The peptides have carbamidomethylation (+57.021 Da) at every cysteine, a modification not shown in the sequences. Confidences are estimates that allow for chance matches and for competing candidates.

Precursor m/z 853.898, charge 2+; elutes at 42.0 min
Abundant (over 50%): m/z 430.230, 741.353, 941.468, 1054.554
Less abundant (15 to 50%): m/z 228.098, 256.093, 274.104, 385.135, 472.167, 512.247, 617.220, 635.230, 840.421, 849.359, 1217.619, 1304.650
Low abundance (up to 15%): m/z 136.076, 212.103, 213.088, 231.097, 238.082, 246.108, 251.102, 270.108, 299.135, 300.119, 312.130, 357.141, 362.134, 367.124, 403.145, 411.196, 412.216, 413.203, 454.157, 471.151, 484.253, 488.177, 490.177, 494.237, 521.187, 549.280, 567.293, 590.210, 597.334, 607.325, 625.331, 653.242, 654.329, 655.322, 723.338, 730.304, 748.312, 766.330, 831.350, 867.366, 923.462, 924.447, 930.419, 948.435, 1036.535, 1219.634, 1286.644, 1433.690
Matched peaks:
y4 430.230
y5 +H 567.293
y7 +SS 741.353
y8 +V 840.421
y9 +T 941.468
y10 +L 1054.554
y11 +Y 1217.619
y12 +S 1304.650
y13 +E 1433.690
b3 +DGT 274.104
b4 +E 403.145
b5 +S 490.177
b6 +Y 653.242
b7 +L 766.330
b8 +T 867.366
y4-18 412.216
y4-17 413.203
y5-18 549.280
y7-18 723.338
y9-18 923.462
y9-17 924.447
y10-18 1036.535
y12-18 1286.644
b3-18 256.093
b4-18 385.135
b5-18 472.167
b6-18 635.230
b7-18 748.312
b8-18 849.359
b9-18 948.435
a3 246.108
int(PN) 212.103
int(TE-18) 213.088
int(TE) 231.097
int(SY) 251.102
int(PNS) 299.135
int(SSH) 312.130
int(VSSH) 411.196
imm(Y) 136.076
What it could be:
- DGTESYLTVSSHPNSL [99%]
PTMs: none | Monoisotopic mass: 1705.7795 Da | Share of listed intensity explained: 77% | Cleavages seen: 9 of 15 | Organism: Homo sapiens | Order not shown by the fragments: D1-T3, P13-L16

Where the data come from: organism=Homo sapiens. Fragmentation technique: HCD.